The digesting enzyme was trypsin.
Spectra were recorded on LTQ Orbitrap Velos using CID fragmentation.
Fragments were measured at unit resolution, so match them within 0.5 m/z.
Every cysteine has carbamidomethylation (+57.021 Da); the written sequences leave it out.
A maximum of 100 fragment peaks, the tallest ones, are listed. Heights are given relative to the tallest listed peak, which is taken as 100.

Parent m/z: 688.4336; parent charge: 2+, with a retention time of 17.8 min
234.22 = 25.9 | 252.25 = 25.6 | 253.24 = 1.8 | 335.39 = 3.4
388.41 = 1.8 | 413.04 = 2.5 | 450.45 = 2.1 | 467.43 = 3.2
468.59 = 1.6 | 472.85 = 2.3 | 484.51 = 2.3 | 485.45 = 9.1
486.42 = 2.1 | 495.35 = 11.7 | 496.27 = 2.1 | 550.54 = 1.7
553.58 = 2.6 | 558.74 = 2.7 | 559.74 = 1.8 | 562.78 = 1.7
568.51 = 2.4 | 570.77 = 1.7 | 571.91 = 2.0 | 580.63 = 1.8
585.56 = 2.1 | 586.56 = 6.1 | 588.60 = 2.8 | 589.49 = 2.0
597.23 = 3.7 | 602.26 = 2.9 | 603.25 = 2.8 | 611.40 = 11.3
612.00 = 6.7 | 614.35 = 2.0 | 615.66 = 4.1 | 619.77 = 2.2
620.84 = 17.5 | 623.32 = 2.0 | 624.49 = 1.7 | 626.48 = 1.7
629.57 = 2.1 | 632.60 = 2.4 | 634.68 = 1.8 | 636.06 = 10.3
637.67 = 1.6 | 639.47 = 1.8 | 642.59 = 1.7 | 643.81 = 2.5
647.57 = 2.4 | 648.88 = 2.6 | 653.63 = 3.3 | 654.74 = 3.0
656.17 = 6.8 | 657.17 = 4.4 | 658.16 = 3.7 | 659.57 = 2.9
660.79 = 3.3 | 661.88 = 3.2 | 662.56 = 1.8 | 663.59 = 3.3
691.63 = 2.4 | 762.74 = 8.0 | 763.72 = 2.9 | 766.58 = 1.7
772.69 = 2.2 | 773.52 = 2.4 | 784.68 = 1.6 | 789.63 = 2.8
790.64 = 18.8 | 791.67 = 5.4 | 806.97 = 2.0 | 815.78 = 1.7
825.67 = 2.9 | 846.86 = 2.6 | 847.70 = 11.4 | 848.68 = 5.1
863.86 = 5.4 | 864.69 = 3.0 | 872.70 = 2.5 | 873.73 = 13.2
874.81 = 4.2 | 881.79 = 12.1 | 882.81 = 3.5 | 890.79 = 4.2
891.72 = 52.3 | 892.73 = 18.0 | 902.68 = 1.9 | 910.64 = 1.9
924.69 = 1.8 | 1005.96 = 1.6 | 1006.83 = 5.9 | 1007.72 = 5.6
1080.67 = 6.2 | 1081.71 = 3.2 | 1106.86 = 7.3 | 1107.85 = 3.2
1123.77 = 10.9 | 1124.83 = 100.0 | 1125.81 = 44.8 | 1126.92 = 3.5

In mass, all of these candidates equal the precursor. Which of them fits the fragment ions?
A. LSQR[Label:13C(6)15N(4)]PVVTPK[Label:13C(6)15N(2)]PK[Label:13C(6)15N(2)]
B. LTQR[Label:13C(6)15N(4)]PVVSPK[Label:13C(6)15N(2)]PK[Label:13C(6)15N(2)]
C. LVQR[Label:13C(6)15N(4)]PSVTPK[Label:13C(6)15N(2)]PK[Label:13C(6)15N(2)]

Answer: A (LSQR[Label:13C(6)15N(4)]PVVTPK[Label:13C(6)15N(2)]PK[Label:13C(6)15N(2)]).

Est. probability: 0.99
Peaks accounted for: 234.22 y2-H2O, 252.25 y2, 388.41 y3, 485.45 y4, 486.42 y4+i, 495.35 b4, 496.27 b4+i, 568.51 y5-H2O, 586.56 y5, 663.59 a6, 691.63 b6, 772.69 b7-H2O, 773.52 b7-NH3, 790.64 b7, 791.67 b7+i, 873.73 b8-H2O, 874.81 b8-H2O+i, 881.79 y8, 882.81 y8+i, 891.72 b8, 892.73 b8+i, 1106.86 b10-H2O, 1124.83 b10, 1125.81 b10+i